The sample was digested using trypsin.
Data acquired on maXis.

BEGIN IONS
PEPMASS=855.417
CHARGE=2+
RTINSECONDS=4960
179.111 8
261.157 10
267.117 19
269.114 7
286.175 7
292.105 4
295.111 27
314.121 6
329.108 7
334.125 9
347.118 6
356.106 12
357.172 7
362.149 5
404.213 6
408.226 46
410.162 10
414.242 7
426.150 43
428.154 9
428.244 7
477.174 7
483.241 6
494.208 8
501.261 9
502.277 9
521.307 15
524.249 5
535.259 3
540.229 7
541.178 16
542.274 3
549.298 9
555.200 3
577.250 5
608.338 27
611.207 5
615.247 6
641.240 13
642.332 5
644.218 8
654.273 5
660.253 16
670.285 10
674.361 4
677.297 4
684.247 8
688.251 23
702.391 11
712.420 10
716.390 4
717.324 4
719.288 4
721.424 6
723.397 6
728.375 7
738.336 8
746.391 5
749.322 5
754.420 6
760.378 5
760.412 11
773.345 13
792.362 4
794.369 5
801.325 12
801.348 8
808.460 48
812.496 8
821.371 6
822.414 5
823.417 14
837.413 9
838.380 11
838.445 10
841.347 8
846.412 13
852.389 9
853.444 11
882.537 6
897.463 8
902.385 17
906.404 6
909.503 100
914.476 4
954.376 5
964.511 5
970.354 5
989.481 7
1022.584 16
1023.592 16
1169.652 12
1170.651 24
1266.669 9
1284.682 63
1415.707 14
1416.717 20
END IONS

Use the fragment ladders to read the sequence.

Precursor: m/z 855.417; charge: 2+; neutral mass: 1708.819 Da.

y series, C-terminal end first, starting from the mass of water plus a proton (19.018):
y ion 261.157: +242.139 = perhaps E + L/I, or K + N (order unknown)
y ion 408.226: +147.069 = F
y ion 521.307: +113.081 = L/I
y ion 608.338: +87.031 = S
y ion 721.424: +113.086 = L/I
y ion 808.460: +87.036 = S
y ion 909.503: +101.043 = T
y ion 1022.584: +113.081 = L/I
y ion 1169.652: +147.068 = F
y ion 1284.682: +115.030 = D
y ion 1415.707: +131.025 = M
Last y ion to whole peptide (MH+): 294.12 = perhaps F + F, or F + M(+15.99), or M + Y (order unknown)

The b series goes from the N-terminus, and its starting value is a proton (1.007):
b2 295.111: +294.104 = perhaps F + M(+15.99), or M + Y (order unknown)
b3 426.150: +131.039 = M
b4 541.178: +115.028 = D
b5 688.251: +147.073 = F
b6 801.325: +113.074 = L/I
b7 902.385: +101.060 = T

These steps get as far as [294.104 Da]MDFLTSLSLF[242.139 Da], leaving the gaps open. Read L as L or I.

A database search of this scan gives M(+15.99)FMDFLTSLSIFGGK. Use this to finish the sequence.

294.104 = M(+15.99)F (calculated 294.104)
242.139 = GGK (calculated 242.138)
Calculated mass 1708.820 Da; observed 1708.819 Da.

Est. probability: 99%
Fragment matches: 909.503 y9; 1284.682 y12; 808.460 y8; 408.226 y4; 426.150 b3; 608.338 y6; 295.111 b2; 688.251 b5; 1416.717 y13 isotope; 267.117 a2; 902.385 b7; 660.253 a5; 1023.592 y10 isotope; 541.178 b4; 1022.584 y10; 521.307 y5; 823.417 precursor-CH4SO++; 1415.707 y13; 846.412 precursor-H2O++; 1169.652 y11; 801.325 b6; 838.380 b7-CH4SO; 261.157 y3; 1266.669 y12-H2O; 721.424 y7